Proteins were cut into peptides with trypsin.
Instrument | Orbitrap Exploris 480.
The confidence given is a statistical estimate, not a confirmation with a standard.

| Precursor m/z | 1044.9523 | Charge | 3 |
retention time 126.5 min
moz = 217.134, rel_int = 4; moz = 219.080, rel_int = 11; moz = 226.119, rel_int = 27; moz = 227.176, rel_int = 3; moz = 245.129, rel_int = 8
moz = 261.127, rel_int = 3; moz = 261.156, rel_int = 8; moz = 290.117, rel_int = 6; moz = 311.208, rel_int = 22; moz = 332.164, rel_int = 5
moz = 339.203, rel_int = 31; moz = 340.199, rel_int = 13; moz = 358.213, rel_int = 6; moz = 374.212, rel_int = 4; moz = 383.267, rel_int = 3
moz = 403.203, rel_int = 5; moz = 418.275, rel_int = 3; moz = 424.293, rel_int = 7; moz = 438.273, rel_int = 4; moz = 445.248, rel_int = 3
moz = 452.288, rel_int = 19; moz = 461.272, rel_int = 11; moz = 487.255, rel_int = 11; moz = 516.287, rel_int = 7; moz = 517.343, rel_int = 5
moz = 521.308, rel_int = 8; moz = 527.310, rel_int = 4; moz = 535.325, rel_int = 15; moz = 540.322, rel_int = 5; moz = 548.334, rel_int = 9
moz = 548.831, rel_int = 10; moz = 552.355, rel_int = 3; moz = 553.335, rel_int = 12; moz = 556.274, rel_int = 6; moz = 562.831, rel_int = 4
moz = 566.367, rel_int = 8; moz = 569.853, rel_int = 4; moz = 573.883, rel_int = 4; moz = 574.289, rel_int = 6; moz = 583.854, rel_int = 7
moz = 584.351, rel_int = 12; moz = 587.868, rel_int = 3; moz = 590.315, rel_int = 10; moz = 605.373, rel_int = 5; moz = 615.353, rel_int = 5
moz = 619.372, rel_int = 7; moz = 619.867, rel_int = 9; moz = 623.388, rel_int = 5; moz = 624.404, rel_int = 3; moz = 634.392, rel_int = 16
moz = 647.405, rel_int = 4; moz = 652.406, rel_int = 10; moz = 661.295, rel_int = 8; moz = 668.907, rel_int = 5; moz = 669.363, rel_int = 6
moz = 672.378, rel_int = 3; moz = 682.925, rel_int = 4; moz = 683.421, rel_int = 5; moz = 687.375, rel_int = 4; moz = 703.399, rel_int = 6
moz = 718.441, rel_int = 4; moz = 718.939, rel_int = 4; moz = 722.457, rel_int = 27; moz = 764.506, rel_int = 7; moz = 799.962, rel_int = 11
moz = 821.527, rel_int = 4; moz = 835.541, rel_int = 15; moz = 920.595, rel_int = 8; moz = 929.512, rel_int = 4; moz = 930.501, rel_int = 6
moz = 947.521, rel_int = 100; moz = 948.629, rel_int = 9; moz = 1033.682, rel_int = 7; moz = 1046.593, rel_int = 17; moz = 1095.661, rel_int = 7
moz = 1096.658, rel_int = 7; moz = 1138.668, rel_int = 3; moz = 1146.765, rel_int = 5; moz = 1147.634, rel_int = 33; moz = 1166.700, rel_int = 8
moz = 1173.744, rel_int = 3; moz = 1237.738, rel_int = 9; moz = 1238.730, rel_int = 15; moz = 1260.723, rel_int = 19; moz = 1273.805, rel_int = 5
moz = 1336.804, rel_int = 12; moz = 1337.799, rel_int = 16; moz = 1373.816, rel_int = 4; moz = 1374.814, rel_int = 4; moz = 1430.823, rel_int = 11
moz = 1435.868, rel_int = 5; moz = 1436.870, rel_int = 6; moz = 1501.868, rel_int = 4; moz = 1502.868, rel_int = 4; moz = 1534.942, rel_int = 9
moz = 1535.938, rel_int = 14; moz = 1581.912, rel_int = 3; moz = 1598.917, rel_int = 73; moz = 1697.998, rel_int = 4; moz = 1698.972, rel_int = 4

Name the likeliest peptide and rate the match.
VVPNKLLGVLLM(+15.99)AAVPAGLITVPFIESINK
Chance of being right: 99%
Alternatives: none found

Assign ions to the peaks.
ion	m/z
internal PF-CO	217.134
internal M(+15.99)A	219.080
internal PAG	226.119
internal LL	227.176
internal PF	245.129
internal LM(+15.99)	261.127
y(2)	261.156
internal M(+15.99)AA	290.117
internal LM(+15.99)A	332.164
internal AAVP	339.203
internal PNK	340.199
internal PFI	358.213
internal LLM(+15.99)	374.212
internal LLGV	383.267
internal LM(+15.99)AA	403.203
internal LLM(+15.99)A	445.248
b(9)-NH3^2	452.288
y(4)	461.272
internal PFIE	487.255
b(10)^2	517.343
b(5)-NH3	521.308
internal PAGLIT	553.335
internal PNKLL	566.367
b(11)^2	573.883
internal PFIES	574.289
y(5)	590.315
internal PNKLLG	623.388
b(6)-NH3	634.392
b(12)^2	647.405
b(13)^2	682.925
b(13)^2 M+1	683.421
internal PFIESI	687.375
y(6)	703.399
b(14)^2	718.441
b(14)^2 M+1	718.939
b(7)	764.506
y(15)^2	799.962
b(8)	821.527
b(9)	920.595
y(8)-H2O	929.512
y(8)-NH3	930.501
y(8)	947.521
b(10)	1033.682
y(9)	1046.593
b(11)	1146.765
y(10)	1147.634
y(11)	1260.723
b(26)^2	1336.804
y(12)	1373.816
y(12) M+1	1374.814
y(13)	1430.823
b(14)	1435.868
b(28)^2	1436.870
y(14)	1501.868
y(14) M+1	1502.868
b(15)	1534.942
b(15) M+1	1535.938
y(15)-NH3	1581.912
y(15)	1598.917
y(16)	1697.998